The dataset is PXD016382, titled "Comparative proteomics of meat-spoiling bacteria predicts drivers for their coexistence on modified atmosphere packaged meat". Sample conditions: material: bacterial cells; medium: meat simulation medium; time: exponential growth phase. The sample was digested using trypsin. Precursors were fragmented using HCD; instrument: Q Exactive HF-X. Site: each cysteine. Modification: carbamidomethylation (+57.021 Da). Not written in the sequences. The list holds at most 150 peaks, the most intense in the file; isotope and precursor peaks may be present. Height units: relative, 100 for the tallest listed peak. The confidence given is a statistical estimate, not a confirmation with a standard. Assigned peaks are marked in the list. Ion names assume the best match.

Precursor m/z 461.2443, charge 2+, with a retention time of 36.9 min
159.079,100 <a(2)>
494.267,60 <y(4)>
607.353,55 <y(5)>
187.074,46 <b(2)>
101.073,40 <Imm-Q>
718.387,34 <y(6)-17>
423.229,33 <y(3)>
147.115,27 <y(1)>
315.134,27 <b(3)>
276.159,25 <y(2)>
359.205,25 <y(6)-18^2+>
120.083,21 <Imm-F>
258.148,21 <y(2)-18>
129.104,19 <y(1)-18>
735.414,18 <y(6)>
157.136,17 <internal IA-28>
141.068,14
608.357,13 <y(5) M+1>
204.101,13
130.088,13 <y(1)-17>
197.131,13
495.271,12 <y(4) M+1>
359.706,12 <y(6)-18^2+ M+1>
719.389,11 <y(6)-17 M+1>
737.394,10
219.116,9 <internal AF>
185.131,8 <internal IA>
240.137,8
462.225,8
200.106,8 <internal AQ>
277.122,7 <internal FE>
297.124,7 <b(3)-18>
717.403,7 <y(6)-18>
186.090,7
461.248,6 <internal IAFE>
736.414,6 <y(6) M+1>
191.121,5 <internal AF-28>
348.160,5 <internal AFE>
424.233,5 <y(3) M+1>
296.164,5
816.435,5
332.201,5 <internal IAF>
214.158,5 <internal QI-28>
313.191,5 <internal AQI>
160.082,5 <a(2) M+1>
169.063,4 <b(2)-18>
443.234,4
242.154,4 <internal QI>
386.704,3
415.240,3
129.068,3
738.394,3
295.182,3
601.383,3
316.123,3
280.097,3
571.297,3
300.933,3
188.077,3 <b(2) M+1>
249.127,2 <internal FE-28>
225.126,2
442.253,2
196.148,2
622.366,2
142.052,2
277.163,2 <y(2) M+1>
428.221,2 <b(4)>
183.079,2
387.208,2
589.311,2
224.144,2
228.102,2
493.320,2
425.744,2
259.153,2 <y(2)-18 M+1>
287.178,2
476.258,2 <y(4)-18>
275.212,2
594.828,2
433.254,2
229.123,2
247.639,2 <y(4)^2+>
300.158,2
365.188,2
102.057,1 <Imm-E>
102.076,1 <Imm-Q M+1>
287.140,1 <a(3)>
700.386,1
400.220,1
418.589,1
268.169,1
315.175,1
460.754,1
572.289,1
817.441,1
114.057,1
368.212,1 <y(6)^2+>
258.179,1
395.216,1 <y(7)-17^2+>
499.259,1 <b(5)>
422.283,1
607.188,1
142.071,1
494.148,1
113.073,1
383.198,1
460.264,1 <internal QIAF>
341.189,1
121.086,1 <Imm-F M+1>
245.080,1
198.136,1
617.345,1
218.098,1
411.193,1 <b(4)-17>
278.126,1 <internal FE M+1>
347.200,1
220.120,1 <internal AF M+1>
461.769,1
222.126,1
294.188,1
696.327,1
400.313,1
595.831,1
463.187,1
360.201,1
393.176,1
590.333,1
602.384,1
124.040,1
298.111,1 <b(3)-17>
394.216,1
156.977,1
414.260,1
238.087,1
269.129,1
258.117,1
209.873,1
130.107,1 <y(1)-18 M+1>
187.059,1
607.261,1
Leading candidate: DAQIAFEK, near certain
PTMs: none
Molecular formula: C41H64N10O14
Monoisotopic mass: 920.4603 Da
Error: +14.9 ppm
Source protein: DNA-directed RNA polymerase subunit epsilon (rnpZA, A0A1D2KQ32)
Taxon: Brochothrix thermosphacta
Order not shown by the fragments: D1-A2